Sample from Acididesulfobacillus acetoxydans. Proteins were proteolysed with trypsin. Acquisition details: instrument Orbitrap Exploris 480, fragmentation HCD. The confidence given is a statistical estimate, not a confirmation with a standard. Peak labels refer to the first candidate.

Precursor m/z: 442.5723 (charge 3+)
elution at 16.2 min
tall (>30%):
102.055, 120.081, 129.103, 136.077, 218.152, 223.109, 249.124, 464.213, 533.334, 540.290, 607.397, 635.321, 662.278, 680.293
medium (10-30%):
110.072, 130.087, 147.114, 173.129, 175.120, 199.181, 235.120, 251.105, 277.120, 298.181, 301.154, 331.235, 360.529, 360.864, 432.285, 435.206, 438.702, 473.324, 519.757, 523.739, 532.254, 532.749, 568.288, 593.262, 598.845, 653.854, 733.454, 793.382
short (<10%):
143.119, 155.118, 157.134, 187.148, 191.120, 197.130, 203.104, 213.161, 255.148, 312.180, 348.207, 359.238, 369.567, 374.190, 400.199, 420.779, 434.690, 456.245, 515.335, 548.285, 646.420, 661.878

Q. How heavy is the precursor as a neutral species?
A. Result 1324.695 Da; calc: (m/z − 1.00728) × 3.

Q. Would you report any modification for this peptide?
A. Modifications to report: none.

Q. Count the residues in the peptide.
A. It contains 12 residues.

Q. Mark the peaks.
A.
147.114 y1
218.152 y2
331.235 y3
432.285 y4
533.334 y5
646.420 y6
733.454 y7
301.154 b3
464.213 b4
593.262 b5
680.293 b6
793.382 b7
129.103 y1-H2O
130.087 y1-NH3
662.278 b6-H2O
102.055 immonium E
136.077 immonium Y

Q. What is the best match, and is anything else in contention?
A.
1. KGDYESITTIAK | 99%